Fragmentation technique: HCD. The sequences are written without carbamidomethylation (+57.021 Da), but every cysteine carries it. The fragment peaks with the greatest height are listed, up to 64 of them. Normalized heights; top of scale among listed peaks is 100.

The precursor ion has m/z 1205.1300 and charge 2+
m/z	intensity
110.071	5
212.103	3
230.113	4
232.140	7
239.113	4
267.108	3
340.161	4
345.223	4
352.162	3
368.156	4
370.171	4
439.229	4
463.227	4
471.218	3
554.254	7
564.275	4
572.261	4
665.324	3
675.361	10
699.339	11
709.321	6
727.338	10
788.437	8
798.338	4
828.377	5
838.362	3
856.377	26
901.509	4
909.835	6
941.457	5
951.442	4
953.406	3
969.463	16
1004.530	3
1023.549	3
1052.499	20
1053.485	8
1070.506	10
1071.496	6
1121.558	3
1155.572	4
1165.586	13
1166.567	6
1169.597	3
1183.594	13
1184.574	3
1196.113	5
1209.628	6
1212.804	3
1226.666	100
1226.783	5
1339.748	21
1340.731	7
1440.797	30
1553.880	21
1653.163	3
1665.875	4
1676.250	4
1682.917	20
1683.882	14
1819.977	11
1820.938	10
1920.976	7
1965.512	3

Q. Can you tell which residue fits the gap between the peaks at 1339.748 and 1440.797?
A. For a gap of 101.049, the match is threonine (T), with residue mass 101.048.

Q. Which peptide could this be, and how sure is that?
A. ASTQTTHELTIPNNLIGCIIGR, high, 99%

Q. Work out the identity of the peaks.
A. {"Imm-H": 110.071, "int(PN)": 212.103, "int(TQ)": 230.113, "y2": 232.140, "int(TH)": 239.113, "int(HE)": 267.108, "int(TTH)": 340.161, "y3": 345.223, "int(THE)": 368.156, "b4-H2O": 370.171, "int(IPNN)": 439.229, "b5-H2O": 471.218, "b6-H2O": 572.261, "y6": 675.361, "a7": 699.339, "b7-H2O": 709.321, "b7": 727.338, "y7": 788.437, "a8": 828.377, "b8-H2O": 838.362, "b8": 856.377, "b9-H2O": 951.442, "b9": 969.463, "b10-H2O": 1052.499, "b10-NH3": 1053.485, "b10": 1070.506, "b11-H2O": 1165.586, "b11-NH3": 1166.567, "y21++": 1169.597, "b11": 1183.594, "parent-H2O++": 1196.113, "y11-NH3": 1209.628, "y11": 1226.666, "y12": 1339.748, "y13": 1440.797, "y14": 1553.880, "y15": 1682.917, "y16": 1819.977}